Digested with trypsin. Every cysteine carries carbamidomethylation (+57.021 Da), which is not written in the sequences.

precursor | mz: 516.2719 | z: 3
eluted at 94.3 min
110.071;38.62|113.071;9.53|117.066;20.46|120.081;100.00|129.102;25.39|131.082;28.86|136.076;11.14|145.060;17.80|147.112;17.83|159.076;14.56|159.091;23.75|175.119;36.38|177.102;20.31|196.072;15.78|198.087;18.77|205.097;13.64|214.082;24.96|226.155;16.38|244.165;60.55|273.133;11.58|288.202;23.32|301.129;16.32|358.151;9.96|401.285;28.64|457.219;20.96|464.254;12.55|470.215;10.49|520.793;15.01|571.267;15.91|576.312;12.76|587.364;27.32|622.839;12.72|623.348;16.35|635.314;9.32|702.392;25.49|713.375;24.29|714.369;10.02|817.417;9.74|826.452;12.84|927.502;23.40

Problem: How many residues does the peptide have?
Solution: 15 residues in total.

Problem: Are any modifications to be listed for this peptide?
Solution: No, none to report.

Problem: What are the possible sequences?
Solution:
#1 GSSAGFLTLHNAFPK	confident, 99%

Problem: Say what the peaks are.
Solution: imm(H) = 110.071, a2 = 117.066, imm(F) = 120.081, y1-H2O = 129.102, int SA-CO = 131.082, b2 = 145.060, y1 = 147.112, int SA = 159.076, int GF-CO = 177.102, int GF = 205.097, b3-H2O = 214.082, y2-H2O = 226.155, y2 = 244.165, y8++ = 464.254, int HNAF = 470.215, y9++ = 520.793, y5 = 576.312, y11++ = 622.839, y6 = 713.375, y7 = 826.452, y8 = 927.502
Apparently also in the isolation window: HYGVNCDDWLLR (3+), giving y1 = 175.119, y2 = 288.202, b2 = 301.129, b3 = 358.151, y3 = 401.285, b4 = 457.219, y4 = 587.364, y5 = 702.392, y6 = 817.417